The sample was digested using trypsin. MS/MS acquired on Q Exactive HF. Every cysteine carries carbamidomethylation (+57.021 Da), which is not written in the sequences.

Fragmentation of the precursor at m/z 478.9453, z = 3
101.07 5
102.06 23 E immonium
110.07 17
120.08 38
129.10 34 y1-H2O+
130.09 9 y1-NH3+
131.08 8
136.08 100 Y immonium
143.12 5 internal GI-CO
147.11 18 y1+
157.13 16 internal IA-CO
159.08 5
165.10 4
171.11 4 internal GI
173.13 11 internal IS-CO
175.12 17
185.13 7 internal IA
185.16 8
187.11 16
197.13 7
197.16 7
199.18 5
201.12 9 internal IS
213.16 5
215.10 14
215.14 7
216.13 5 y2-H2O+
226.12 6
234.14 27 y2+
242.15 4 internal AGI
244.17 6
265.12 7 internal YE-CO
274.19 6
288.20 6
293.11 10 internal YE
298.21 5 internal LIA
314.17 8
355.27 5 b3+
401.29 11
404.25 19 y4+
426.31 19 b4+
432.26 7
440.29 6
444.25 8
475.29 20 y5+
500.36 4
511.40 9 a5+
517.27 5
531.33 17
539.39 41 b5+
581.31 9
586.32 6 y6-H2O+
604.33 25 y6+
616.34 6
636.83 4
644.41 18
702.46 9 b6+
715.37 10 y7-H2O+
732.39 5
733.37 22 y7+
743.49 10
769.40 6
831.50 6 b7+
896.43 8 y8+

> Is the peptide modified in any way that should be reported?
Nope.

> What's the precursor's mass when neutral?
Evaluating 3 × (m/z − 1.00728) gives 1433.814 Da.

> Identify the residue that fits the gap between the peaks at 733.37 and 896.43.
Gap 163.06: tyrosine (Y), residue mass 163.06.

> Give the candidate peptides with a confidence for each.
KLIAIYEEAGISK
Confidence: 0.99

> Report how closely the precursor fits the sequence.
That is an error of +0.8 ppm, since the calculated m/z is 478.9449.

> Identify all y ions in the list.
y1, y2, y4, y5, y6, y7 and y8.

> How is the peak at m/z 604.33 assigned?
The peak at m/z 604.33 belongs to y6+, i.e. the last 6 residues (EAGISK), charge 1+.

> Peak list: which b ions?
b3, b4, b5, b6 and b7.